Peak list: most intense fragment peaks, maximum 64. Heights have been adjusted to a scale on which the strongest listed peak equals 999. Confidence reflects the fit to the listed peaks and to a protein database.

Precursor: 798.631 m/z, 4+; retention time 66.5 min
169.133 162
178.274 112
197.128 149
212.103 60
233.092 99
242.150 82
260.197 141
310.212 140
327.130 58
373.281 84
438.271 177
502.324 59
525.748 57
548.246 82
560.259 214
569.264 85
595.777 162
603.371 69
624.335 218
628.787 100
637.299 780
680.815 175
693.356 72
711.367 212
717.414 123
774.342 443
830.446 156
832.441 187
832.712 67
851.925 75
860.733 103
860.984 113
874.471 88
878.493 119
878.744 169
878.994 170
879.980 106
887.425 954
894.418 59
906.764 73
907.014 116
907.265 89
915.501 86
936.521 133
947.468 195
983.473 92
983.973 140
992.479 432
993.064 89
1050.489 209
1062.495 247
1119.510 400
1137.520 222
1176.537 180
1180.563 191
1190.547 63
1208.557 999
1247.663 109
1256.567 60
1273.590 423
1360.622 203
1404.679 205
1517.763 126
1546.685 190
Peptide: [+42.0106]-SFDRPEIYSAPVLQGESPNDDDNTEIIK, probability 99%
Molecular formula: C138H211N35O52 | Calculated monoisotopic mass: 3190.4942 Da | Matched intensity: 81% | Bonds covered: 21 of 27 | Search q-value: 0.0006 | Protein: Minichromosome maintenance protein 5 (MCM5, P29496) | Protein positions: 2-29 | Residues whose order the peaks leave open: S1-R4, P5-E6, P11-V12, I27-K28
Assigned peaks:
* 169.133 = PV-CO internal
* 197.128 = PV internal
* 212.103 = PN internal
* 242.150 = LQ internal
* 260.197 = y2
* 310.212 = PVL internal
* 327.130 = PND internal
* 373.281 = y3
* 438.271 = PVLQ internal
* 502.324 = y4
* 525.748 = b8^2
* 548.246 = b4
* 560.259 = b9-H2O^2
* 569.264 = b9^2
* 595.777 = b10-H2O^2
* 603.371 = y5
* 624.335 = PVLQGE internal
* 628.787 = y11-NH3^2
* 637.299 = y11^2
* 680.815 = y12^2
* 717.414 = y6
* 774.342 = b6
* 832.441 = y7
* 851.925 = b15^2
* 887.425 = b7
* 894.418 = y16^2
* 947.468 = y8
* 983.473 = y18-H2O^2
* 983.973 = y18-NH3^2
* 992.479 = y18^2
* 1050.489 = b8
* 1062.495 = y9
* 1119.510 = b9-H2O
* 1137.520 = b9
* 1176.537 = y10
* 1180.563 = a10
* 1190.547 = b10-H2O
* 1208.557 = b10
* 1256.567 = y11-NH3
* 1273.590 = y11
* 1360.622 = y12
* 1404.679 = b12
* 1517.763 = b13
* 1546.685 = y14

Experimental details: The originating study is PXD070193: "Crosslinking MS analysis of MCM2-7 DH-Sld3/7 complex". Species sampled: Saccharomyces cerevisiae. The protein sample was treated with trypsin for digestion. The measurements were made on Orbitrap Fusion Lumos.